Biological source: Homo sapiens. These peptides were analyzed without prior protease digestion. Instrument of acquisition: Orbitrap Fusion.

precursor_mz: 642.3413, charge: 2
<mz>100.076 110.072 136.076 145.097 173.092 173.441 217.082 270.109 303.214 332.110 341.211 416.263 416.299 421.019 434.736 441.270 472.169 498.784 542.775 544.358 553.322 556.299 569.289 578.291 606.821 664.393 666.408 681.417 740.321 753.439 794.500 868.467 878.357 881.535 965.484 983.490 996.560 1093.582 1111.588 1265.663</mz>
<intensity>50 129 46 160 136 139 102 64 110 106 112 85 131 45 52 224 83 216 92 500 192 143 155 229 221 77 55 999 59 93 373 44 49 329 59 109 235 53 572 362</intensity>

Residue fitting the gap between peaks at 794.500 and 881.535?
The observed gap, 87.035, agrees with the residue mass of serine (S), 87.032.

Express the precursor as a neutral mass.
It comes to 1282.668 Da, via (m/z − 1.00728) × 2.

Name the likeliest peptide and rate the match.
  ATDDSLHQLRK	0.99

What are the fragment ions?
y2 = 303.214 | y3 = 416.299 | y4 = 544.358 | y5 = 681.417 | y5++ = 341.211 | y6 = 794.500 | y7 = 881.535 | y7++ = 441.270 | y8 = 996.560 | y8++ = 498.784 | y9 = 1111.588 | y9++ = 556.299 | y10++ = 606.821 | b2 = 173.092 | b7 = 740.321 | b10++ = 569.289 | y5-NH3 = 664.393 | y9-H2O = 1093.582 | b3-H2O = 270.109 | b5-H2O = 472.169 | a2 = 145.097 | TD internal = 217.082 | TDD internal = 332.110 | H immonium = 110.072